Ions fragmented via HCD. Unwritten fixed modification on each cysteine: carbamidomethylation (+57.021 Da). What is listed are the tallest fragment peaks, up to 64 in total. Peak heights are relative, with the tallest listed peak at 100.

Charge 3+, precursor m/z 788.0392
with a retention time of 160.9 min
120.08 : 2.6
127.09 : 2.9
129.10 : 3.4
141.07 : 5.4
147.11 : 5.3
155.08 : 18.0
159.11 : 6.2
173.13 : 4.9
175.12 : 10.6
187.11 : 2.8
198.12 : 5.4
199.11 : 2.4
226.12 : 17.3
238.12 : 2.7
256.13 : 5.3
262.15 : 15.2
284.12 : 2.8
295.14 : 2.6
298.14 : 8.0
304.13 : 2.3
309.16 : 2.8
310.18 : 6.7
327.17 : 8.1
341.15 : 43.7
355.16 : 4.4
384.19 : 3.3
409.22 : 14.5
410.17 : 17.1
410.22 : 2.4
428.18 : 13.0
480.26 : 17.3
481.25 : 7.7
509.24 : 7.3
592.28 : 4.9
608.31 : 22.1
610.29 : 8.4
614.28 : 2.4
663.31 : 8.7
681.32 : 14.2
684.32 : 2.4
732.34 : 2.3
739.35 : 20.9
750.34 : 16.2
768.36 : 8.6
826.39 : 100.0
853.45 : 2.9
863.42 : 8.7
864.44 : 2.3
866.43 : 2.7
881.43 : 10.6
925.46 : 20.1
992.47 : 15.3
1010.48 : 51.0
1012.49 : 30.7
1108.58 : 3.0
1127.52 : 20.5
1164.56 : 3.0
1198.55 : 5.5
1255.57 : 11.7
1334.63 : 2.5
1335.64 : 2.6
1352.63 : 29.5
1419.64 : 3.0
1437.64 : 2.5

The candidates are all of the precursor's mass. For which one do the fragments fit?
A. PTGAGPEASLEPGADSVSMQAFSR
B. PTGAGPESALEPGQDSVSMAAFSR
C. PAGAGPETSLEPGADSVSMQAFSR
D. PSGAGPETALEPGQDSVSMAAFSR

Select A (PTGAGPEASLEPGADSVSMQAFSR).

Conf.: firm
Marked peaks: 826.39 y7, 1010.48 b11, 341.15 PGAD internal, 1012.49 y9, 1352.63 y13, 608.31 y5, 739.35 y6, 1127.52 y10, 925.46 y8, 155.08 GP internal, 226.12 AGP internal, 480.26 y4, 750.34 b9-H2O, 992.47 b11-H2O, 262.15 y2, 409.22 y3, 681.32 b8, 428.18 PGADS internal, 1255.57 y12, 881.43 b10, 175.12 y1, 863.42 b10-H2O, 663.31 b8-H2O, 768.36 b9, 610.29 b7, 327.17 b4, 298.14 PEA internal, 159.11 SV-CO internal, 1198.55 y11, 256.13 b3, 592.28 b7-H2O, 355.16 AGPE internal, 384.19 b5, 1164.56 b13, 1419.64 b16-H2O, 853.45 a10, 127.09 GP-CO internal, 284.12 GPE internal, 309.16 b4-H2O, 187.11 SV internal, 238.12 b3-H2O, 1335.64 y13-H2O 13C, 120.08 Imm-F, 1437.64 b16, 1334.63 y13-H2O, 199.11 b2, 732.34 y14-H2O++